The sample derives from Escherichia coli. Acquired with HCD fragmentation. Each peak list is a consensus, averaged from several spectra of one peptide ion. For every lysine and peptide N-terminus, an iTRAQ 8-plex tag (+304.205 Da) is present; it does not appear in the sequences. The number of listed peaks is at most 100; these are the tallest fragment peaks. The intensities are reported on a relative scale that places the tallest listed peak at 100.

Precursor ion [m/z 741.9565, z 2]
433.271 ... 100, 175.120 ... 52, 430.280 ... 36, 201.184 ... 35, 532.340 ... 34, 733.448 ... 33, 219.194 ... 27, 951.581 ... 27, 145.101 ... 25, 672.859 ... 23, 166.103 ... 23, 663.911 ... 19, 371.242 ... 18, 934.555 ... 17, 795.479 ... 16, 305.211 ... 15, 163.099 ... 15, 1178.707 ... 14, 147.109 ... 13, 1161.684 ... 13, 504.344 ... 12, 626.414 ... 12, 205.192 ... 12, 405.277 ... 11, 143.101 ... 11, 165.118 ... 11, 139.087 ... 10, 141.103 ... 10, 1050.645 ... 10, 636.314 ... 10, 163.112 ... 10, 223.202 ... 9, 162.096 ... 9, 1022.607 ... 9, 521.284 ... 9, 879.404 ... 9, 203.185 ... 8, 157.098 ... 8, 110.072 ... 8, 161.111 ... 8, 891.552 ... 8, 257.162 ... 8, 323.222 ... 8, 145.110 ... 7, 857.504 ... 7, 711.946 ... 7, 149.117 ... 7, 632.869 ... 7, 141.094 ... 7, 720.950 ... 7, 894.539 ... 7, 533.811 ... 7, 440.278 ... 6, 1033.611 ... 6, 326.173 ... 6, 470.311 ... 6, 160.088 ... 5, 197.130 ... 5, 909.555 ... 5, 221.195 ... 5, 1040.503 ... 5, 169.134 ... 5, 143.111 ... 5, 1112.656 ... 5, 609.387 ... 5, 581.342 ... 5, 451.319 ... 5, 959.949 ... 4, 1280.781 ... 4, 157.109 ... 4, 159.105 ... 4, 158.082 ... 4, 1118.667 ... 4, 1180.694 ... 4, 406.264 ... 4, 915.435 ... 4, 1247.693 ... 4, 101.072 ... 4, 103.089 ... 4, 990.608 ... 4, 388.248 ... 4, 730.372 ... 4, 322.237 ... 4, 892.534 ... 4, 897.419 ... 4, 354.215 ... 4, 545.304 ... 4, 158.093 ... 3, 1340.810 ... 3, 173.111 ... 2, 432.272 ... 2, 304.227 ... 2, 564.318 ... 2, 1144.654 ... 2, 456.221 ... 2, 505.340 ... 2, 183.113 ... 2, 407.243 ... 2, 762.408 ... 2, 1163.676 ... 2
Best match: QVPVEVRPVR, probability 99%
Modifications: only the fixed ones
Formula: C59[13C]7H115N20[15N]O17
Calculated mass: 1481.8985 Da
Matched intensity: 38%
Bonds covered: 5 of 9
Source protein: Small ribosomal subunit protein uS7 (rpsG, P02359)
Fragment annotation: 101.072 (immonium Q), 157.109 (y1-H2O), 158.093 (y1-NH3), 175.120 (y1), 257.162 (y2-NH3), 305.211 (intact tag), 326.173 (PVE internal), 354.215 (y3-NH3), 371.242 (y3), 405.277 (a1), 433.271 (b1), 504.344 (a2), 505.340 (a2 isotope), 532.340 (b2), 581.342 (PVEVR internal), 609.387 (y5-NH3), 626.414 (y5), 733.448 (parent-NH3++), 857.504 (b5), 934.555 (y8-NH3), 951.581 (y8), 1033.611 (y9-NH3), 1050.645 (y9)